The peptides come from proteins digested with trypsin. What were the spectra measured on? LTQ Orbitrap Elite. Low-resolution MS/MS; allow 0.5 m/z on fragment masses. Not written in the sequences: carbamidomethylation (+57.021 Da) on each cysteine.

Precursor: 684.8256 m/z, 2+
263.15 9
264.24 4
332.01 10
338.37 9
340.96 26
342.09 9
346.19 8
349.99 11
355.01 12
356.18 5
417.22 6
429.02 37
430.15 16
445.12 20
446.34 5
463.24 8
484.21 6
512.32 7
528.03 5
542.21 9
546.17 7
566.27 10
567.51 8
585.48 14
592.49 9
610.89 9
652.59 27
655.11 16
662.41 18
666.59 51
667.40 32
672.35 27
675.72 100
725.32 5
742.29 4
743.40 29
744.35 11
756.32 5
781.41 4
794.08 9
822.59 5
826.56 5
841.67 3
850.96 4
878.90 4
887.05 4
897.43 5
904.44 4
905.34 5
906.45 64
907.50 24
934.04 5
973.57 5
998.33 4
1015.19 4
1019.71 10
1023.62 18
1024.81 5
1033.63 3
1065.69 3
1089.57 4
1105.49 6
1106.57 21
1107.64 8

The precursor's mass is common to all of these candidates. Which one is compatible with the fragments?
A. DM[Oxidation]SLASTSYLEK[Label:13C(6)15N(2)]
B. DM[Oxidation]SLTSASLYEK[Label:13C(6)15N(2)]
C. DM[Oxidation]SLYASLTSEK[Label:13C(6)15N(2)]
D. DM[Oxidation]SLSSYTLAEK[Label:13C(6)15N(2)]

C = DM[Oxidation]SLYASLTSEK[Label:13C(6)15N(2)]. b and y ions matched to peaks: 6 for A, 6 for B, 11 for C and 7 for D.

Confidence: 99%
Peak annotations: 263.15 is b_2; 332.01 is b_3-H2O; 349.99 is b_3; 445.12 is b_4-H2O; 463.24 is b_4; 585.48 is y_5; 672.35 is y_6; 675.72 is parent-H2O²⁺; 725.32 is y_7-H2O; 743.40 is y_7; 744.35 is y_7 13C; 756.32 is a_7; 897.43 is b_8; 906.45 is y_8; 907.50 is y_8 13C; 998.33 is b_9; 1089.57 is y_10-NH3; 1106.57 is y_10; 1107.64 is y_10 13C